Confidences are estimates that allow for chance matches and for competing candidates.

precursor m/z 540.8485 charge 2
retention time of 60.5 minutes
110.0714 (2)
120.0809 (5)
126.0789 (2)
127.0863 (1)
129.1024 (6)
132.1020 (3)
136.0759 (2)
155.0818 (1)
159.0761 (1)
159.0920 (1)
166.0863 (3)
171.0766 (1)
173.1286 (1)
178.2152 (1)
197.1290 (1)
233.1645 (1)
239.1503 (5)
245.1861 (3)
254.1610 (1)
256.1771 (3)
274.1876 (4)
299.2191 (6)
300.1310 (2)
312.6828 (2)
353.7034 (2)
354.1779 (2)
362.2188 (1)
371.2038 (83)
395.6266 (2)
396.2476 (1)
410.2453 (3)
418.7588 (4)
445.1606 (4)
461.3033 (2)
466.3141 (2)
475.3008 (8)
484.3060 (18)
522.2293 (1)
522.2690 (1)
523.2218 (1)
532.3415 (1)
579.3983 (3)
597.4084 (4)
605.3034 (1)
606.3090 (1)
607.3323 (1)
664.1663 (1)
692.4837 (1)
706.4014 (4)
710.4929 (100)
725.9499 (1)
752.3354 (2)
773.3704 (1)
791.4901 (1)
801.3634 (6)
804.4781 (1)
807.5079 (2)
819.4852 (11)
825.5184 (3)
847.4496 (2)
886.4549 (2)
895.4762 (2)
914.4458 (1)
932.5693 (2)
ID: VRDPRVLIL
Confidence in the match: 99%
Modified residues: none
Elemental formula: C49H89N15O12
Calculated monoisotopic mass: 1079.6815 Da
Bond coverage: 6 of 8
From protein: Antigen peptide transporter 2 (TAP2, Q03519)
Organism: Homo sapiens
Observed mass: 1079.682 Da
Residues the ladder does not order: V1-R2, P4-R5
Peaks accounted for:
132.10,y1
239.15,b2-NH3
245.19,y2
254.16,internal PR
256.18,b2
312.68,b5^2
353.70,b6-NH3^2
354.18,b3-NH3
362.22,b6^2
371.20,b3
410.25,b7-NH3^2
418.76,b7^2
466.31,internal PRVL
475.30,b8^2
579.40,internal PRVLI
607.33,b5-NH3
706.40,b6-NH3
710.49,y6
807.51,y7-H2O
819.49,b7-NH3
825.52,y7
932.57,b8-NH3

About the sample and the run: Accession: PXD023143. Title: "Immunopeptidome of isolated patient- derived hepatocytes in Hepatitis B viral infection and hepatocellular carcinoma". Species sampled: Homo sapiens. Sample conditions: extract: HLA-I bound peptides (immunoprecipitation). Enzyme field: none; sample not digested. The measurements used Orbitrap Fusion Lumos as the mass spectrometer and HCD for fragmentation.